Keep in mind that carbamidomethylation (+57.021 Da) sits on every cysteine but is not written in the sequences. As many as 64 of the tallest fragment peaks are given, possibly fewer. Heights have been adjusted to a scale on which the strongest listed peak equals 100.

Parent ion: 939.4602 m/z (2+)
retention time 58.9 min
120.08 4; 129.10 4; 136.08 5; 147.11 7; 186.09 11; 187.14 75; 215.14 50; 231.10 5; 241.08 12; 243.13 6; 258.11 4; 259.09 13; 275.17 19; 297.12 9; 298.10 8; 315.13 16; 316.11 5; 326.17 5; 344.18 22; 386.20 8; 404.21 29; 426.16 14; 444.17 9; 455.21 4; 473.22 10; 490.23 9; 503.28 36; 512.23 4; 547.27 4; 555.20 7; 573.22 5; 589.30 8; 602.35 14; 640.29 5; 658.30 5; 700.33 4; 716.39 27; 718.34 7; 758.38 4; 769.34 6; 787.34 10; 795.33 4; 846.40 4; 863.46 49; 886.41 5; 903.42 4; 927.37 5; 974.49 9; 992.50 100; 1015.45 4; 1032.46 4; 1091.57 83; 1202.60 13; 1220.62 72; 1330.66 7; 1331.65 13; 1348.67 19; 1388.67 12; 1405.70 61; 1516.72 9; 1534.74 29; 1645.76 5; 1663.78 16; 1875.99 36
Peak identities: 147.11 (y1); 275.17 (y3); 404.21 (y4); 503.28 (y5); 602.35 (y6); 716.39 (y7); 863.46 (y8); 992.50 (y9); 1091.57 (y10); 1220.62 (y11); 1348.67 (y12); 1405.70 (y13); 1534.74 (y14); 1663.78 (y15); 215.14 (b2); 344.18 (b3); 473.22 (b4); 658.30 (b6); 787.34 (b7); 886.41 (b8); 1015.45 (b9); 129.10 (y1-H2O); 386.20 (y4-H2O); 974.49 (y9-H2O); 1202.60 (y11-H2O); 1330.66 (y12-H2O); 1331.65 (y12-NH3); 1388.67 (y13-NH3); 1516.72 (y14-H2O); 1645.76 (y15-H2O); 326.17 (b3-H2O); 455.21 (b4-H2O); 512.23 (b5-H2O); 640.29 (b6-H2O); 769.34 (b7-H2O); 187.14 (a2); 186.09 (internal-GQ); 231.10 (internal-EE-CO); 241.08 (internal-EE-H2O); 243.13 (internal-LE); 258.11 (internal-QE); 259.09 (internal-EE); 297.12 (internal-EGQ-H2O); 298.10 (internal-EEG-H2O); 315.13 (internal-EGQ); 316.11 (internal-EEG); 444.17 (internal-EEGQ); 490.23 (internal-VEFN); 120.08 (Imm-F)
Shortlist: {"TLEEGQEVEFNVVEGAK": "99%"}
Mods: none
Calculated mass: 1876.9054 Da
Mass error: +0.2 ppm
Share of listed intensity explained: 89%
Backbone bonds with an ion: 14 of 16
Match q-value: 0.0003
Precursor neutral mass: 1876.906 Da

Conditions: The protease here was trypsin. Source instrument: Orbitrap Exploris 480.